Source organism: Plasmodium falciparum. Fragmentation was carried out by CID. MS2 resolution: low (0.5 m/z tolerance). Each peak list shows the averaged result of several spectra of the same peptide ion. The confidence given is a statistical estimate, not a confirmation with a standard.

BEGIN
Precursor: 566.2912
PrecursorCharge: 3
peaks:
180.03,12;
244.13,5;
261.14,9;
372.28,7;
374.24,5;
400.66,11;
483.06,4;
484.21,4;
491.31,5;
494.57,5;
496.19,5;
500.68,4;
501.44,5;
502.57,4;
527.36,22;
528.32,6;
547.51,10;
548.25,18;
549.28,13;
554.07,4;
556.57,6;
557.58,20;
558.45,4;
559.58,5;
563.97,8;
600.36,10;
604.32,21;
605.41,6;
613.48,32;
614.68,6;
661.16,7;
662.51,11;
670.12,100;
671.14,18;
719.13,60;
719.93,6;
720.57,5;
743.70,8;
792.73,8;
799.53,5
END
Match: IM[Oxidation]LVGSAES[Phospho]LVEKPK
Probability correct: 70%
Competing matches: IM[Oxidation]LVGS[Phospho]AESLVEKPK, probability 30%
The fragments leave the site open.
Peaks accounted for under the best match: 244.13 = y2 | 372.28 = y3 | 501.44 = y4 | 600.36 = y5 | 662.51 = y12++ | 719.13 = y13++ | 792.73 = y14++ | 261.14 = b2 | 374.24 = b3 | 563.97 = y11-H3PO4++ | 670.12 = y13-H3PO4++ | 743.70 = y14-H3PO4++